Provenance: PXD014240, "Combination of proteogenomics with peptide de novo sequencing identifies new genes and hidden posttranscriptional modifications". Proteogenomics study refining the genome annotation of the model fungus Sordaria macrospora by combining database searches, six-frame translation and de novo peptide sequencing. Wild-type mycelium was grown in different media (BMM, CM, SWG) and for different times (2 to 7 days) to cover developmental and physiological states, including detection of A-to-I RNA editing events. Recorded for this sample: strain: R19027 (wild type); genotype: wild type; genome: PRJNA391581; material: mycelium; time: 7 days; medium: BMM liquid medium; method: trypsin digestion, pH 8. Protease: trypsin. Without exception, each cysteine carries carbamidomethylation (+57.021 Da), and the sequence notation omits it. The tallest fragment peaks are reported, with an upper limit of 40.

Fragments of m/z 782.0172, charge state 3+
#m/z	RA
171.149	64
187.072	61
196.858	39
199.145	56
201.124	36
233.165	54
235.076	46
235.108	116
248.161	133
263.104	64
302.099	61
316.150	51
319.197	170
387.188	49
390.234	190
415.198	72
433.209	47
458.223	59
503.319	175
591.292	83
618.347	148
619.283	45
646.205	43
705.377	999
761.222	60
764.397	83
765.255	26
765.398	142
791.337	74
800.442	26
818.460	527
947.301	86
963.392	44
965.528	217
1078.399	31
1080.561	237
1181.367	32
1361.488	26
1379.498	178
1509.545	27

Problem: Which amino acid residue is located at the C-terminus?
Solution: Residue: lysine (K).

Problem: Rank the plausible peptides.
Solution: {"VVSM[+15.9949]WGDGDDGEDFLSDIAATK": "confident, 99%"}

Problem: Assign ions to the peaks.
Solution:
248.161	y2
319.197	y3
390.234	y4
503.319	y5
618.347	y6
705.377	y7
818.460	y8
965.528	y9
1080.561	y10
199.145	b2
433.209	b4
619.283	b5
791.337	b7
963.392	b9
1078.399	b10
1379.498	b13
800.442	y8-H2O
415.198	b4-H2O
1361.488	b13-H2O
171.149	a2
591.292	a5
187.072	internal GE
201.124	internal LS
235.076	internal SM[+15.9949]
235.108	internal DF-CO
263.104	internal DF
302.099	internal DGE
316.150	internal LSD
387.188	internal SDIA